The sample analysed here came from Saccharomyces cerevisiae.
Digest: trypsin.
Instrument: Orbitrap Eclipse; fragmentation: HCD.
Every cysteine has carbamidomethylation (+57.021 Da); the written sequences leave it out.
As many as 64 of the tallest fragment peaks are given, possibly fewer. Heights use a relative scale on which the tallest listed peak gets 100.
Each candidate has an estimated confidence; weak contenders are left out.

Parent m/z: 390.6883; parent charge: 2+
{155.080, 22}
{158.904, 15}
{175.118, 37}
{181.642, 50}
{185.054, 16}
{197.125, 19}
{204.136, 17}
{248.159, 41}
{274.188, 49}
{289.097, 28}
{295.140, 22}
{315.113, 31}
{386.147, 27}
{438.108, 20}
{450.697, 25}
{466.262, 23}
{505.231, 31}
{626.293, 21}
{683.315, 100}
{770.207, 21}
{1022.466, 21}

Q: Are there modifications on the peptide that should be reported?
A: Negative.

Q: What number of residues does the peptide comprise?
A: The peptide has 7 residues.

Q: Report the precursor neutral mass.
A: (m/z − 1.00728) × 2 = 779.362 Da.

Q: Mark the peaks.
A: 155.080 is b2, 248.159 is y2, 289.097 is int GCA, 315.113 is b3, 386.147 is b4, 466.262 is y4, 626.293 is y5, 683.315 is y6

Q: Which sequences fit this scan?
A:
1. PGCAFTK | 0.99

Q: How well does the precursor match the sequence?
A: -2.0 ppm, based on a calculated m/z of 390.6891.

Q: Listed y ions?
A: y2, y4, y5 and y6.